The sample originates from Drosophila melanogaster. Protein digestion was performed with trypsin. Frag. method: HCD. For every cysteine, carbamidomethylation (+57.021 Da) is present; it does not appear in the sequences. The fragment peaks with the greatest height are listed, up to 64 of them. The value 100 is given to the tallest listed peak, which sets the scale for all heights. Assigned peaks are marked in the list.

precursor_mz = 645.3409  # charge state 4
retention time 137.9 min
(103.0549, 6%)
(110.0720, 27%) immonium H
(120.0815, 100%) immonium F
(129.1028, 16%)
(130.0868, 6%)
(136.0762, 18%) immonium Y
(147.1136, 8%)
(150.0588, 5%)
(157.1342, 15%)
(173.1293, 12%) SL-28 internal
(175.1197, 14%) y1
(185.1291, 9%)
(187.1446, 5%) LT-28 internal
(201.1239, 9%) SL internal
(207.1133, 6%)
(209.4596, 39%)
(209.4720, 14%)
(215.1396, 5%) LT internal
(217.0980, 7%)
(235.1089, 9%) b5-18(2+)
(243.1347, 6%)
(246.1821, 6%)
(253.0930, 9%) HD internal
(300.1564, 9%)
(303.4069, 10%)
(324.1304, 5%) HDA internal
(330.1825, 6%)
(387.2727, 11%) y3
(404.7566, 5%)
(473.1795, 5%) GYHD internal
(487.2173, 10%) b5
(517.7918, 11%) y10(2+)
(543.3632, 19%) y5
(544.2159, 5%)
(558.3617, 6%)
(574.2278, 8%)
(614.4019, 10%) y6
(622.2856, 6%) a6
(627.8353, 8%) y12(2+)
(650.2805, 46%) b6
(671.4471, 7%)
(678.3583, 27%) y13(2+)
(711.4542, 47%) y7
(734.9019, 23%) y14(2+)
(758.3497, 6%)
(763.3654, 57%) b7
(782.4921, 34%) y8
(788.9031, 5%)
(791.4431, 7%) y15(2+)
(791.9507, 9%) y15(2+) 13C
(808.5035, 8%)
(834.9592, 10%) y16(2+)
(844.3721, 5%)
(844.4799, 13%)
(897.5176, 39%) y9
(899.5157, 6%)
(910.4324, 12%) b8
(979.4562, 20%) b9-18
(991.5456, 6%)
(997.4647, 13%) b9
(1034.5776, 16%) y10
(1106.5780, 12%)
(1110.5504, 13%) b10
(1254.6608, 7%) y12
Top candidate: KGGEDYIFSLLTGYHDAPAGVVLR
Match confidence: 99%
Mods: none | Mass error: +4.6 ppm | Explained intensity: 72% | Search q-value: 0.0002 | Protein: Cytochrome c1, heme protein, mitochondrial (Cyt-c1, Q9VRL0) | Position in protein: 186-209 | Measured neutral mass: 2577.334 Da
Apparently also in the isolation window: DDLDKAADLAVHLAQIVK, charge 3, m/z 645.69; its peaks: 147.1136 is y1 | 246.1821 is y2 | 558.3617 is y5 | 671.4471 is y6 | 808.5035 is y7 | 844.3721 is b8